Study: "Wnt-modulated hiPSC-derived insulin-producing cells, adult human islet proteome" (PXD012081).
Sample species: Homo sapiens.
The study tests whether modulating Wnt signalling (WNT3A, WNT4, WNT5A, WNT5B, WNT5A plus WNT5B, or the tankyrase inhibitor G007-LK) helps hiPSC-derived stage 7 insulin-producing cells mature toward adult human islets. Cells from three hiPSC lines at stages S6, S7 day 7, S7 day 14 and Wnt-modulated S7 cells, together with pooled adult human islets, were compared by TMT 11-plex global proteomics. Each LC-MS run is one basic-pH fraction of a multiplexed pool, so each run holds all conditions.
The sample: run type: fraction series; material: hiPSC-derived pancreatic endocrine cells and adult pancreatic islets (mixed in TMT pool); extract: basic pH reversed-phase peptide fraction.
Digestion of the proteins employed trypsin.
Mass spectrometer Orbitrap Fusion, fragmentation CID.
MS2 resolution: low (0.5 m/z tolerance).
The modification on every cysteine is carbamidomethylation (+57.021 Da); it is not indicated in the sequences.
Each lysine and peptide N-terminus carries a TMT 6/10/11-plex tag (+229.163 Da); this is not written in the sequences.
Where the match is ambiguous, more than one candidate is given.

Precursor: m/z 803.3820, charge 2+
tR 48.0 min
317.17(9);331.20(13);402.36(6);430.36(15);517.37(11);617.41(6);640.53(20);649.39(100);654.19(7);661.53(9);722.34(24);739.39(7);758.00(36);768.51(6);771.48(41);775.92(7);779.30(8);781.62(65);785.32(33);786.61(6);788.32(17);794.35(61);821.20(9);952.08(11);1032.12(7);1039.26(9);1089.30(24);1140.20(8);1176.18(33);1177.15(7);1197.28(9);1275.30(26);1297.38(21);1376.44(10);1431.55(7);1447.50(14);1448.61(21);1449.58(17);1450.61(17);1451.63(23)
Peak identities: b1 331.20, a2 402.36, b2 430.36, b3 517.37, y6 654.19, b5 661.53, y7 785.32, parent-H2O^2+ 794.35, b6 821.20, b7 952.08, y9 1032.12, b8 1039.26, y10 1089.30, b9 1140.20, y11 1176.18, y11 iso1 1177.15, b10 1197.28, y12 1275.30, b12 1431.55
Likeliest peptide: TVSGSCMSTGFSR, 99%
Calculated monoisotopic mass: 1604.7490 Da; Error: +0.3 ppm; Intensity explained: 39%; Backbone bonds with an ion: 11 of 12; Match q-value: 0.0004; From protein: BRCA1-A complex subunit Abraxas 1 (ABRAXAS1, Q6UWZ7); Residues: 181-193; Protein's organism: Homo sapiens; Observed mass: 1604.749 Da; Stretches of unproven order: F11-S12